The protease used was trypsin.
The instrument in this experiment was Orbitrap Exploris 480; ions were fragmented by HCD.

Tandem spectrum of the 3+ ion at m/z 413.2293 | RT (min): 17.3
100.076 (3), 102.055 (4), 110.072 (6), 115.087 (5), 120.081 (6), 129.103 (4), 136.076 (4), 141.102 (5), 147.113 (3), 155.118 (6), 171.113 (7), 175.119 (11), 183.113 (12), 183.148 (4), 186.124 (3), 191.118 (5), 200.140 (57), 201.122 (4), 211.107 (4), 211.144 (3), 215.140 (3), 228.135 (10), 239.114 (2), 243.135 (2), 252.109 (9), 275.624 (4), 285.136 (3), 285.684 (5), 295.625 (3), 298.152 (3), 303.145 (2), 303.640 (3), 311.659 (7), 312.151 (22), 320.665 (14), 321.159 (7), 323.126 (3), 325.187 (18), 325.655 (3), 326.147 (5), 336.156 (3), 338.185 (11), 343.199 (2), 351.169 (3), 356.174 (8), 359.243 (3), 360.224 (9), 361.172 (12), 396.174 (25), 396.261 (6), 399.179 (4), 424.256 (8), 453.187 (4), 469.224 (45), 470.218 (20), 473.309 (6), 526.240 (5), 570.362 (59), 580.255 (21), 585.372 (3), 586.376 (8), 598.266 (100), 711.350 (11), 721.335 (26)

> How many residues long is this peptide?
Residues: 11.

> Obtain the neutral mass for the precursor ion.
It is 1236.666 Da, since (m/z − 1.00728) × 3 gives that value.

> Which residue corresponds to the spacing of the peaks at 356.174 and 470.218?
The step is 114.044; asparagine (N) has residue mass 114.043 and matches it.

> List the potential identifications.
AFHNPTPLNVK
Confidence: 0.99

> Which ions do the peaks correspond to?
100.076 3 n/a
102.055 4 n/a
110.072 6 immonium H
115.087 5 n/a
120.081 6 immonium F
129.103 4 y1-H2O
136.076 4 n/a
141.102 5 n/a
147.113 3 y1
155.118 6 n/a
171.113 7 n/a
175.119 11 n/a
183.113 12 n/a
183.148 4 n/a
186.124 3 n/a
191.118 5 a2
200.140 57 n/a
201.122 4 n/a
211.107 4 n/a
211.144 3 n/a
215.140 3 n/a
228.135 10 n/a
239.114 2 n/a
243.135 2 n/a
252.109 9 n/a
275.624 4 b5-NH3^2
285.136 3 n/a
285.684 5 y5^2
295.625 3 n/a
298.152 3 n/a
303.145 2 n/a
303.640 3 n/a
311.659 7 n/a
312.151 22 n/a
320.665 14 n/a
321.159 7 n/a
323.126 3 n/a
325.187 18 internal PLN
325.655 3 b6-H2O^2
326.147 5 b6-NH3^2
336.156 3 n/a
338.185 11 n/a
343.199 2 y3-NH3
351.169 3 n/a
356.174 8 b3
359.243 3 n/a
360.224 9 y3
361.172 12 n/a
396.174 25 n/a
396.261 6 n/a
399.179 4 internal FHN
424.256 8 internal PLNV
453.187 4 b4-NH3
469.224 45 n/a
470.218 20 b4
473.309 6 y4
526.240 5 n/a
570.362 59 y5
580.255 21 n/a
585.372 3 n/a
586.376 8 n/a
598.266 100 n/a
711.350 11 n/a
721.335 26 n/a

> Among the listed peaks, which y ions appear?
y1, y3, y4 and y5.

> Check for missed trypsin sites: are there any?
The peptide contains none.

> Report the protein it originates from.
DUF1890 domain-containing protein (MMP0701, Q6LZC8, Methanococcus maripaludis), residues 129 to 139.

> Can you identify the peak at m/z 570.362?
The ion y5 accounts for m/z 570.362: the last 5 residues (PLNVK), charge 1+.